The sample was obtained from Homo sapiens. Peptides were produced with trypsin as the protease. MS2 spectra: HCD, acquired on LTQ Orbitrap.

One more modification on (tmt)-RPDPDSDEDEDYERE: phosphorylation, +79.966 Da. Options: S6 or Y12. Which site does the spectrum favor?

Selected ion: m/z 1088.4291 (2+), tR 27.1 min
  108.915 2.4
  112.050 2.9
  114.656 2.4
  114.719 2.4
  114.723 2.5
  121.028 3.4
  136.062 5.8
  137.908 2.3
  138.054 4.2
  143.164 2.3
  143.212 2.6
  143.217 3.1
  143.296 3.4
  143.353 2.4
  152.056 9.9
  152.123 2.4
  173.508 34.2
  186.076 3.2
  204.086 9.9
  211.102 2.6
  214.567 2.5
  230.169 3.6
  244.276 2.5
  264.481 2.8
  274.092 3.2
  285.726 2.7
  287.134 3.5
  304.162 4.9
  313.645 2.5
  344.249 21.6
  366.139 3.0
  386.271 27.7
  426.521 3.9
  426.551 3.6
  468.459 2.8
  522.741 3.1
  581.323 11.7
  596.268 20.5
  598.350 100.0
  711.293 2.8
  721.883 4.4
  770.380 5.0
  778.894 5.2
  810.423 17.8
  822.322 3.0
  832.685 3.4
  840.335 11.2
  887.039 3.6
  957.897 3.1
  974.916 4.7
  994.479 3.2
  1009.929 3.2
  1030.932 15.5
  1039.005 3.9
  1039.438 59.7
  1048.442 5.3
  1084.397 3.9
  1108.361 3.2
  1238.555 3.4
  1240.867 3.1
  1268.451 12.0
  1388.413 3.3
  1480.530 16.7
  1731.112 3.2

The evidence from y4 at 596.268, y6 at 840.335 and y8 at 1084.397 fits S6 and not Y12. It sits on S6: (tmt)-RPDPDS(ph)DEDEDYERE.

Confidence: 99%
Fragment ions: b3 at 598.350, parent-H3PO4++ at 1039.438, b1 at 386.271, y4 at 596.268, b5 at 810.423, y12-H3PO4 at 1480.530, y10-H3PO4 at 1268.451, b3-NH3 at 581.323, y6 at 840.335, y2 at 304.162, y8 at 1084.397, intact tag at 230.169, y2-NH3 at 287.134, b9-H3PO4 at 1238.555, b7-H3PO4 at 994.479, y6-H2O at 822.322, y5 at 711.293